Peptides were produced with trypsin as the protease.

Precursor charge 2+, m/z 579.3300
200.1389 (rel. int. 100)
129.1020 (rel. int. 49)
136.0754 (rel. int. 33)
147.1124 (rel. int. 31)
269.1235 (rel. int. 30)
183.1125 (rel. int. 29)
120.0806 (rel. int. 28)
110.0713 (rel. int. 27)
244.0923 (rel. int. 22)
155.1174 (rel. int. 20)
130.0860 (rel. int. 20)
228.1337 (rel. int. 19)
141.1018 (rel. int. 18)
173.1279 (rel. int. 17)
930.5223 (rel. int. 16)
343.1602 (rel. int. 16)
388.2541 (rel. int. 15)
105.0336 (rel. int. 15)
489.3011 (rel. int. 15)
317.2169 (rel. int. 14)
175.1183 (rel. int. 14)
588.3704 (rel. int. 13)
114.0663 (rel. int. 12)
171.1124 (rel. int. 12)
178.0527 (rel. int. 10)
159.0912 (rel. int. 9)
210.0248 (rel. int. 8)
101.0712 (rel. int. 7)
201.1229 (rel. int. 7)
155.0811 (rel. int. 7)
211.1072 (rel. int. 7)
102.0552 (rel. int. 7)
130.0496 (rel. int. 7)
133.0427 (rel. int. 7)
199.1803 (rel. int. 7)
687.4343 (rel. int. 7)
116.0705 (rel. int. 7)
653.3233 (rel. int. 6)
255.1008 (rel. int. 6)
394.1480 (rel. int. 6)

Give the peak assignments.
ion	m/z
imm. Q	101.0712
y1-18	129.1020
y1-17	130.0860
y1	147.1124
a2	200.1389
b2-17	211.1072
b2	228.1337
y3	317.2169
b3	343.1602
y4	388.2541
y5	489.3011
y6	588.3704
y7	687.4343
y9	930.5223

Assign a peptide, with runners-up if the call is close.
NIDQVVTAGLK - very high, 99%

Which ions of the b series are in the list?
b2 and b3.

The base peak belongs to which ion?
Identity of m/z 200.1389: a2 - the first 2 residues (NI), charge 1+, minus CO.

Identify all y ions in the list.
y1, y3, y4, y5, y6, y7 and y9.